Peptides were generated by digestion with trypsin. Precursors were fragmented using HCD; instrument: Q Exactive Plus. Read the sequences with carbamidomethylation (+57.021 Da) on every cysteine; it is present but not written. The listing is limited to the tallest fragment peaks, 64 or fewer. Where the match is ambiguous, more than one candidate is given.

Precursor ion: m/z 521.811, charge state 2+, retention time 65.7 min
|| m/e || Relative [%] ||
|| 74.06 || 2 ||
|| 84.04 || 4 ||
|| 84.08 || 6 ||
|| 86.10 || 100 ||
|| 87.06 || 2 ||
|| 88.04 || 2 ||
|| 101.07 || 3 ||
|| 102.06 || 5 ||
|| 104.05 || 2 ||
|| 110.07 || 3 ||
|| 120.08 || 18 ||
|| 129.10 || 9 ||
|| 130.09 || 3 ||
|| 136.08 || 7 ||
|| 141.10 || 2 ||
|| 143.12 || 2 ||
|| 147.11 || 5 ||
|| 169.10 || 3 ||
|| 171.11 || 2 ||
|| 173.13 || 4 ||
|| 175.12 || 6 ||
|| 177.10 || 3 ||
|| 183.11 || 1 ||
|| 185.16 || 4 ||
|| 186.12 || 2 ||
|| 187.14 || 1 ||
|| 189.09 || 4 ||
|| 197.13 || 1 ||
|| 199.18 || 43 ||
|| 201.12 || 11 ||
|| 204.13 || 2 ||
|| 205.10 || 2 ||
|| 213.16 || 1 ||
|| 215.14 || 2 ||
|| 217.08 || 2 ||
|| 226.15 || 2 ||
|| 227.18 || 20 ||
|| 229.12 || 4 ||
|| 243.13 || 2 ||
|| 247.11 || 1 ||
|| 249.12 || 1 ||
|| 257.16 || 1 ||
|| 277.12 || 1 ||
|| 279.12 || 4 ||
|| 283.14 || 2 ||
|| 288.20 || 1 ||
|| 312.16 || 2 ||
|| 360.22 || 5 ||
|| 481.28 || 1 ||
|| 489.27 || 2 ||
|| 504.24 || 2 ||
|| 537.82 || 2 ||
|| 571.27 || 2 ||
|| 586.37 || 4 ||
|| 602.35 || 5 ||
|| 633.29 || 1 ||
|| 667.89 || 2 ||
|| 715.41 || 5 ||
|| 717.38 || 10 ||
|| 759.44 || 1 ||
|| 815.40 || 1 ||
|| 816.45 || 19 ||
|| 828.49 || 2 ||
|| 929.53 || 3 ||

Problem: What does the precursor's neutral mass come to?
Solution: 1041.607 Da. Working: subtract the proton mass 1.00728 from the m/z, then multiply by 2.

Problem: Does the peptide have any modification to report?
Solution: The answer is no.

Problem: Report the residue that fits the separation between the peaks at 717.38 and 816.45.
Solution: The spacing comes out at 99.07. That corresponds to valine (V), residue mass 99.07.

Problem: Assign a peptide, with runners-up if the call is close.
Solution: LLVDLEGGVK - 98%

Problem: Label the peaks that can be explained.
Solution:
  86.10 imm. L/I
  199.18 a2
  227.18 b2
  816.45 y8
  201.12 internal DL-CO
  717.38 y7
  129.10 y1-H2O
  84.08 imm. K-NH3
  602.35 y6
  102.06 imm. E
  147.11 y1
  360.22 y4
  229.12 internal DL
  84.04 imm. E-H2O
  185.16 internal LV-CO
  929.53 y9
  130.09 y1-NH3
  215.14 internal LE-CO
  489.27 y5
  243.13 internal LE
  88.04 imm. D
  213.16 internal LV

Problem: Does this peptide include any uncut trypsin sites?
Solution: No.

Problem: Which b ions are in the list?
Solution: b2.

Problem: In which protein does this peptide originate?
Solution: Kinase, NEK (GL50803_00112518, A8B9W0, Giardia intestinalis), residues 612 to 621.